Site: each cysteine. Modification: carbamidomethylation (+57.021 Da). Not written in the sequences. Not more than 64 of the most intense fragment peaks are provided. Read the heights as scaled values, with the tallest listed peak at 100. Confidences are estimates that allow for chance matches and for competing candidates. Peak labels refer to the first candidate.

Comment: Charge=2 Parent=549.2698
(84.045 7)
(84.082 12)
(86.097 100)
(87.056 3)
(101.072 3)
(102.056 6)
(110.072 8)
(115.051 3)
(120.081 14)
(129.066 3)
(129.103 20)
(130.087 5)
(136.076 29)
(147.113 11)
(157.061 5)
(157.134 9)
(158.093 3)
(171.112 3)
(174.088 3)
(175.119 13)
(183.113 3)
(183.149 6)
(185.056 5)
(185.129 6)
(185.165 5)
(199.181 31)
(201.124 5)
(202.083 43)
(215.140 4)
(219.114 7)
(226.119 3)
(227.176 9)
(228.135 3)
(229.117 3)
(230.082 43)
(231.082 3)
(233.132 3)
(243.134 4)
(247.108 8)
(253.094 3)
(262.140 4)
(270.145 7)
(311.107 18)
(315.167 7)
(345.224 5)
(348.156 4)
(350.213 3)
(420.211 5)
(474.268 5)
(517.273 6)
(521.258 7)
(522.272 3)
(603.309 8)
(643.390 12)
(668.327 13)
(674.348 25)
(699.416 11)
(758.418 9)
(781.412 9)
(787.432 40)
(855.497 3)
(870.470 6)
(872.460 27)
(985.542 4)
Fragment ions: 175.119 [y1] | 345.224 [y3] | 474.268 [y4] | 603.309 [y5] | 674.348 [y6] | 787.432 [y7] | 311.107 [b2] | 158.093 [y1-NH3] | 870.470 [y8-CH4SO] | 247.108 [b2-CH4SO] | 517.273 [precursor-CH4SO^2+] | 84.045 [imm(E-H2O)] | 86.097 [imm(L/I)] | 102.056 [imm(E)] | 136.076 [imm(Y)]
Top hit: YM(ox)IAEELGR - confident, 99%
Calculated mass: 1096.5223 Da
Explained intensity: 40%
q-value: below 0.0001
From protein: Titin isoform X1 (ttn.1, A0AC58GHJ4)
Residues: 25589-25597
Species: Danio rerio
Measured neutral mass: 1096.525 Da
Order not fixed by the main ion series: Y1-M2, L7-G8
Likely co-fragmented peptide: SNILFTGTDK/2 at m/z 548.29, with 147.113 [y1] | 202.083 [b2] | 262.140 [y2] | 315.167 [b3] | 420.211 [y4] | 521.258 [y5] | 668.327 [y6] | 781.412 [y7]

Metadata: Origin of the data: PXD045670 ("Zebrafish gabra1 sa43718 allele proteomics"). Material from Danio rerio was analysed. Proteomics of whole brain homogenates from zebrafish larvae carrying the gabra1 sa43718 nonsense allele compared with wildtype siblings. Pools of nine brains per genotype with two biological replicates were analysed to find proteins with abnormal expression after loss of gabra1 function. The sample: material: whole brain homogenate. Digestion of the proteins employed trypsin. For these measurements the instrument was Q Exactive.